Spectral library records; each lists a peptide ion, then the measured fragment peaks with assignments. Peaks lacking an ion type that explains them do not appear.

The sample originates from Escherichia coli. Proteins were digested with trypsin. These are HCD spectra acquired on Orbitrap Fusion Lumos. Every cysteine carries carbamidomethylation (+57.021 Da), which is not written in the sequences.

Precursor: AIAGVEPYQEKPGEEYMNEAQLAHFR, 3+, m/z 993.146
157.134 1401 a2
175.119 222 y1
185.129 996 b2
228.135 382 int(AGV)
256.166 608 b3
261.124 184 int(PY)
285.193 247 a4
313.188 1271 b4
322.188 494 y2
357.178 622 int(AGVE)
384.262 1131 a5
389.183 535 int(PYQ)
412.257 1025 b5
459.248 660 y3
513.304 547 a6
518.226 704 int(EPYQ)
530.285 621 y4
541.300 1085 b6
643.369 436 y5
646.322 568 int(PYQEK)
690.332 233 y11²⁺
771.429 689 y6
842.466 873 y7
896.412 1056 y15²⁺
908.094 1534 y23³⁺
931.773 3064 y24³⁺
960.461 1019 y16²⁺
969.468 191 y25³⁺
971.508 482 y8
987.146 342 parent-H2O³⁺
1015.976 209 y17-H2O²⁺
1024.980 435 y17²⁺
1080.005 264 y18-H2O²⁺
1085.552 763 y9
1089.012 513 y18²⁺
1104.003 186 b20²⁺
1170.543 565 y19²⁺
1210.065 443 y20-H2O²⁺
1216.594 513 y10
1219.070 9999 y20²⁺
1224.577 199 b22²⁺
1274.586 1663 y21-H2O²⁺
1283.591 4845 y21²⁺
1333.125 839 y22²⁺
1361.636 1788 y23²⁺
1379.656 542 y11
1388.647 514 y24-NH3²⁺
1397.155 2642 y24²⁺
1508.696 331 y12
1774.795 248 y15-NH3
1791.818 2531 y15
Est. probability: 0.99